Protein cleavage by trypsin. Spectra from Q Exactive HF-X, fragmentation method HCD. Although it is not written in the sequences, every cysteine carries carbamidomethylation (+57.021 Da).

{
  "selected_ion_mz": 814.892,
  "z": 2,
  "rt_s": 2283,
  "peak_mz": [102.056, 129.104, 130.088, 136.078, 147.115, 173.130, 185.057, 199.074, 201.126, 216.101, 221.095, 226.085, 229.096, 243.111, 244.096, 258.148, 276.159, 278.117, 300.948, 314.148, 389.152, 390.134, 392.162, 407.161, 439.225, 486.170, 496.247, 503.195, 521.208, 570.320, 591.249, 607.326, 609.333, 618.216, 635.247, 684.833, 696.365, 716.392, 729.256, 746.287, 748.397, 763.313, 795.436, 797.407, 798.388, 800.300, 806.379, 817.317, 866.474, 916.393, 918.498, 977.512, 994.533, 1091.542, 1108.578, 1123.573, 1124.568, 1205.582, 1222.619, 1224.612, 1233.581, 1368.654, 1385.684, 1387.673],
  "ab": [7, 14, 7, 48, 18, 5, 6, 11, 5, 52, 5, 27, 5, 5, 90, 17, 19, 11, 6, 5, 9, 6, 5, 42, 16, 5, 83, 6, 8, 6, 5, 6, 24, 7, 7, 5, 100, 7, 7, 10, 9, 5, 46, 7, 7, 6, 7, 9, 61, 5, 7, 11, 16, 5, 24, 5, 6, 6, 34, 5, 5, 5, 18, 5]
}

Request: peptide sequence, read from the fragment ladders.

Since the precursor at m/z 814.892 has charge 2+, its neutral mass is 1627.769 Da.

Beginning at water plus a proton (19.018), read the y ions from the C-terminus:
y1 147.115: +128.097 = K
y2 276.159: +129.044 = E
y3 439.225: +163.066 = Y
y4 496.247: +57.022 = G
y5 609.333: +113.086 = L/I
y6 696.365: +87.032 = S
y7 795.436: +99.071 = V
y8 866.474: +71.038 = A
y9 994.533: +128.059 = Q
y10 1108.578: +114.045 = N
y11 1222.619: +114.041 = N
y12 1385.684: +163.065 = Y
The last y ion falls 243.09 short of MH+, which corresponds to a mass that would fit D + Q, or E + N, or G + W

With a proton (1.007) as the starting point, the b ladder from the N-terminus reads:
b2 244.096: +243.089 = a mass that would fit D + Q, or E + N, or G + W
b3 407.161: +163.065 = Y
b4 521.208: +114.047 = N
b5 635.247: +114.039 = N
b6 763.313: +128.066 = Q

Partial sequence: [243.089 Da]YNNQAVSLGYEK. I and L are not distinguished.

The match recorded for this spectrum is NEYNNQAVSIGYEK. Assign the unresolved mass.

Gap 243.089 -> NE (243.086)
Total: 1627.748 Da calculated, 1627.769 Da from the precursor.

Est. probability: 0.99
Ion assignments:
147.115: y1
276.159: y2
439.225: y3
496.247: y4
609.333: y5
696.365: y6
795.436: y7
866.474: y8
994.533: y9
1108.578: y10
1222.619: y11
1385.684: y12
244.096: b2
407.161: b3
521.208: b4
635.247: b5
763.313: b6
129.104: y1-H2O
130.088: y1-NH3
258.148: y2-H2O
977.512: y9-NH3
1091.542: y10-NH3
1368.654: y12-NH3
684.833: y12-NH3^2+
226.085: b2-H2O
389.152: b3-H2O
390.134: b3-NH3
503.195: b4-H2O
746.287: b6-NH3
817.317: b7-NH3
916.393: b8-NH3
216.101: a2
806.379: precursor-NH3^2+
173.130: SI-CO internal
201.126: SI internal
221.095: GY internal
229.096: NN internal
243.111: NQ internal
278.117: YN internal
314.148: NQA internal
392.162: YNN internal
102.056: imm E
136.078: imm Y